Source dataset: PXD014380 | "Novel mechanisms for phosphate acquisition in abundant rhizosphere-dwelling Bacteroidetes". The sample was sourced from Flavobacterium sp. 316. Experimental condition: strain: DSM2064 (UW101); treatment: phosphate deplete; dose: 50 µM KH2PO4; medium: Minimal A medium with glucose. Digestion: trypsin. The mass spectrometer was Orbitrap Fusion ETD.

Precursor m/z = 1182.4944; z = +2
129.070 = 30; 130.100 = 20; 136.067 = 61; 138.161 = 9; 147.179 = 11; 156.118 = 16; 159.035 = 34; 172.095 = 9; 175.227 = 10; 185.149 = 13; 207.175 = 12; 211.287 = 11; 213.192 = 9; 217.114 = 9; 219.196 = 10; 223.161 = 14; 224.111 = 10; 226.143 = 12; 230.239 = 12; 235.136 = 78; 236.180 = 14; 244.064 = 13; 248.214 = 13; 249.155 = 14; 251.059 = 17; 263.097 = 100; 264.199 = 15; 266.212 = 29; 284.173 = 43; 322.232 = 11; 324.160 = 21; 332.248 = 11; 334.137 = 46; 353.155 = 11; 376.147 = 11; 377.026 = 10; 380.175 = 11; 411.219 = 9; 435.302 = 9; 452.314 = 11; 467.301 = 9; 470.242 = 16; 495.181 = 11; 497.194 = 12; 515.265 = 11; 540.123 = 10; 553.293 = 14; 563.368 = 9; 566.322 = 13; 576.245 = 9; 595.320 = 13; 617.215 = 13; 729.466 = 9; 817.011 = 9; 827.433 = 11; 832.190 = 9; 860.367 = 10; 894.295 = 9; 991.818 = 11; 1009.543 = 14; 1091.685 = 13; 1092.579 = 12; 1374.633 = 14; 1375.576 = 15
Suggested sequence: DFAYSYNEPMHNDYFWHK
ID confidence: 90%
Mods: none
Formula: C111H138N26O31S
Monoisotopic mass: 2362.9742 Da
Error: +0.0 ppm
Backbone bonds with an ion: 6 of 17
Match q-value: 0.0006
Protein: GldK (pkn1_2, A0A1G5KD68)
Protein positions: 249-266
Neutral mass: 2362.974 Da
Stretches of unproven order: D1-F2, S5-E8, P9-F15, H17-K18
Labelled peaks: 284.173 = y2, 470.242 = y3, 1374.633 = y10, 263.097 = b2, 334.137 = b3, 497.194 = b4